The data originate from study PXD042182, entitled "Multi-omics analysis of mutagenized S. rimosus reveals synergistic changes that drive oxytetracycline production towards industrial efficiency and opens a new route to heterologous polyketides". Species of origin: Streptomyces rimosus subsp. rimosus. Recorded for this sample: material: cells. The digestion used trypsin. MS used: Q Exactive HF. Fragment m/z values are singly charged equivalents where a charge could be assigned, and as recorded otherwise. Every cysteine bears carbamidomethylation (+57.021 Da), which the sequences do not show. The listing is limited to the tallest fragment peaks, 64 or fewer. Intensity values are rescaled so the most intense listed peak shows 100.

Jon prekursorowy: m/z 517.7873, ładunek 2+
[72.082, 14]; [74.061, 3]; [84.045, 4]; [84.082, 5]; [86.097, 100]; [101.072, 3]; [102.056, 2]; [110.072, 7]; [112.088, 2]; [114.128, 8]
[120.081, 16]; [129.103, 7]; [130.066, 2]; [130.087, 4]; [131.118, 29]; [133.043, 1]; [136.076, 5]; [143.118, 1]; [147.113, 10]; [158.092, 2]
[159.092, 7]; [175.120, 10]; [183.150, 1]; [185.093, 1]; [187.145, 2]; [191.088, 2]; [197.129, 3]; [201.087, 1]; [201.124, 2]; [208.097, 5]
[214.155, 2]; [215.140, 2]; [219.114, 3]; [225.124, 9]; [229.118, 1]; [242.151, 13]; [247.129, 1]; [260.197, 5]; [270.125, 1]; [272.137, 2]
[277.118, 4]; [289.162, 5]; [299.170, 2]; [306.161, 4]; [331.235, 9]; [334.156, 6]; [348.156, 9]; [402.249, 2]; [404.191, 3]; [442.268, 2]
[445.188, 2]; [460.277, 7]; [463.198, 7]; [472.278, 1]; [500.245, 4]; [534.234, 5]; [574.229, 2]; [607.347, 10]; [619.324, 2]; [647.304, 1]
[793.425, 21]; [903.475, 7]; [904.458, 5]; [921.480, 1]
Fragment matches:
84.05 → imm(E-18)
84.08 → imm(K-17)
86.10 → imm(L/I)
101.07 → imm(Q)
102.06 → imm(E)
120.08 → imm(F)
129.10 → y1-18
130.09 → y1-17
147.11 → y1
159.09 → imm(W)
201.09 → internal-EA
214.16 → a2
225.12 → b2-17
242.15 → b2
260.20 → y2
277.12 → internal-FE
306.16 → internal-WF-28
331.24 → y3
334.16 → internal-WF
348.16 → internal-FEA
442.27 → y4-18
445.19 → internal-WFE-18
460.28 → y4
463.20 → internal-WFE
534.23 → internal-WFEA
607.35 → y5
793.43 → y6
903.48 → y7-18
904.46 → y7-17
921.48 → y7
Possible identities:
1. LQWFEALK | 0.99
Precursor mass error: +0.4 ppm; Matched intensity: 68%; Protein match: Exodeoxyribonuclease III (xthA, A0ABY3YW54); Neutral mass: 1033.560 Da